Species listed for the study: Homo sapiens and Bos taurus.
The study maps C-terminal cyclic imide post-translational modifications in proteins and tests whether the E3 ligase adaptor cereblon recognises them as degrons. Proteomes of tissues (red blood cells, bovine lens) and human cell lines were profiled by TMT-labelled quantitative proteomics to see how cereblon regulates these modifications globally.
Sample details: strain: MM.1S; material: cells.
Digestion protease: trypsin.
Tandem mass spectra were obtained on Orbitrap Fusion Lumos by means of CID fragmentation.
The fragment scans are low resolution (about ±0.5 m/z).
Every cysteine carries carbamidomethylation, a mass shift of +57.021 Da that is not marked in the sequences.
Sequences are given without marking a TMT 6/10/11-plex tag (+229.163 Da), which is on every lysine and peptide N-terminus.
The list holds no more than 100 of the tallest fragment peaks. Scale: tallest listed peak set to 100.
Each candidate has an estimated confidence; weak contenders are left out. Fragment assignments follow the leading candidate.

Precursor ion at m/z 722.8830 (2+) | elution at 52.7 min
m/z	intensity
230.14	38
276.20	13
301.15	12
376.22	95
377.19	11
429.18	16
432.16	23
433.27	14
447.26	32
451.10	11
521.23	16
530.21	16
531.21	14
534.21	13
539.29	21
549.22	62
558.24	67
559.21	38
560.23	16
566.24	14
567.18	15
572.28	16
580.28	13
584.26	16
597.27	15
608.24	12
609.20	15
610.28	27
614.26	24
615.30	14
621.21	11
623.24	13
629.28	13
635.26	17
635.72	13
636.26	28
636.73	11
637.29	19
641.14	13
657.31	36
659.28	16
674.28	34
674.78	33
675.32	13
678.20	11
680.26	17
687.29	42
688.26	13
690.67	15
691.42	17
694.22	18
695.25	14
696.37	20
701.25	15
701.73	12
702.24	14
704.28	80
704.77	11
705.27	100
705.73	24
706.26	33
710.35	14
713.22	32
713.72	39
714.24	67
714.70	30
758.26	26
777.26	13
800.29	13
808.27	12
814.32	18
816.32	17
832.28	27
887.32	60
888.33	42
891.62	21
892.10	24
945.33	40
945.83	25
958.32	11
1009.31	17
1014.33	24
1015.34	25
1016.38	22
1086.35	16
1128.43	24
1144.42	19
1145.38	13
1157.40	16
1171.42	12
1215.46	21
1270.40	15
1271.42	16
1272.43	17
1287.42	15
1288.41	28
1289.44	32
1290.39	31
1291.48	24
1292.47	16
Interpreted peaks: y6 or b3 = 558.24, y9 or b6 = 887.32, y7 = 687.29, p-H2O^2 = 713.72, b5 = 758.26, b8 = 1015.34, y10 = 1016.38, y11 = 1144.42, y8 = 816.32, a3 = 530.21, b2 = 429.18, b9 = 1086.35, b10 = 1157.40, y7 13C = 688.26, b4 = 629.28, y11 13C = 1145.38, b1 = 301.15, b7 = 958.32
ID: AQEAEEAGAALR
P(correct): 0.99
Precursor mass error: -0.4 ppm | Intensity explained: 19% | Backbone bonds with an ion: 8 of 11 | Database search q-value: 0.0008